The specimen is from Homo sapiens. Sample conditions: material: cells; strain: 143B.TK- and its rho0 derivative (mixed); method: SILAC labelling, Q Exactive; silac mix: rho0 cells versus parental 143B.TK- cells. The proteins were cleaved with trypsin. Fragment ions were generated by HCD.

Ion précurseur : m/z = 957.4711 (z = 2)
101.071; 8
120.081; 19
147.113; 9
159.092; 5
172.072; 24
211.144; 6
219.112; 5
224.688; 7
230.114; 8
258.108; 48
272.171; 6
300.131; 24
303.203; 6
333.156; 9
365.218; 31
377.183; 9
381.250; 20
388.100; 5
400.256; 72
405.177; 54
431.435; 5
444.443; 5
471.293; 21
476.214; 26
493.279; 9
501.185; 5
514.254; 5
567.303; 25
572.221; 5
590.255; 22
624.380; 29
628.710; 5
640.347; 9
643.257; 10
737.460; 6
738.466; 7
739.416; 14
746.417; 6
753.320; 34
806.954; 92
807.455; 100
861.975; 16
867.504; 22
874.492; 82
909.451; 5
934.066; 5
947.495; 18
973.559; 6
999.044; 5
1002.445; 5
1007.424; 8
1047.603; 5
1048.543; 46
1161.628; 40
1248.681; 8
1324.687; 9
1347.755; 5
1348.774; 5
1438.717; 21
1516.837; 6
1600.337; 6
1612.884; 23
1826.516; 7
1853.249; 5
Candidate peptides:
  (carb)-DVFANYLTSNFQAPGVK	0.99
Modified residues: carbamylation on the N-terminus; Chemical formula: C87H128N22O27; Monoisotopic mass: 1912.9319 Da; Cleavages seen: 12 of 16; Protein: Zinc finger CCHC domain-containing protein 8 (ZCCHC8, Q6NZY4); Taxon: Homo sapiens; Stretches of unproven order: D1-V2, S9-N10, F11-Q12, G15-V16
Annotated peaks: 147.113 y1 +K | 303.203 y3 +GV | 400.256 y4 +P | 471.293 y5 +A | 746.417 y7 +FQ | 947.495 y9 +SN | 1048.543 y10 +T | 1161.628 y11 +L | 1324.687 y12 +Y | 258.108 b2 +(carb)-DV | 405.177 b3 +F | 476.214 b4 +A | 590.255 b5 +N | 753.320 b6 +Y | 230.114 a2 | 377.183 a3 | 333.156 internal FAN | 101.071 imm Q | 120.081 imm F